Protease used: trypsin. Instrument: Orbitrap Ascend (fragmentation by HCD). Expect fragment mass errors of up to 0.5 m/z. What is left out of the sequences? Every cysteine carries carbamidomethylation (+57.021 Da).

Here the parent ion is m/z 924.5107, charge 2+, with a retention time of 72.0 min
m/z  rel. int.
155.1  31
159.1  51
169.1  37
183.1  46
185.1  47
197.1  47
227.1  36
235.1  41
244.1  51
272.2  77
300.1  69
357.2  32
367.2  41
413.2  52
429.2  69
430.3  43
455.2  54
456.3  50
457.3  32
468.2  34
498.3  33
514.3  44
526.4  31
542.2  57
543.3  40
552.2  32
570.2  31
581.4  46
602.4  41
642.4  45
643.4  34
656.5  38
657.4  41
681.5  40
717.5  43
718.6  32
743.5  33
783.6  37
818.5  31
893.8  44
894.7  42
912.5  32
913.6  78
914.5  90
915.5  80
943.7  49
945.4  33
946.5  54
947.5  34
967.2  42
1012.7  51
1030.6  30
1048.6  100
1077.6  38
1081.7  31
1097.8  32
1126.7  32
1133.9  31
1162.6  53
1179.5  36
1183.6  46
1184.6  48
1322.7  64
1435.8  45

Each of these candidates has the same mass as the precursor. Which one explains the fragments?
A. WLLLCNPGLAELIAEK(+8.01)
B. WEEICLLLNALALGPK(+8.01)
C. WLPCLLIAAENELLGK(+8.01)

The peptide is WLLLCNPGLAELIAEK(+8.01) (A). b and y ions with a match: 12 for A, 2 for B and 5 for C.

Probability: 99%
Fragment assignments: [(155.1, "y1+"), (272.2, "a2+"), (300.1, "b2+"), (413.2, "b3+"), (468.2, "y4+"), (526.4, "b4+"), (581.4, "y5+"), (1048.6, "y10+"), (1162.6, "y11+"), (1322.7, "y12+"), (1435.8, "y13+")]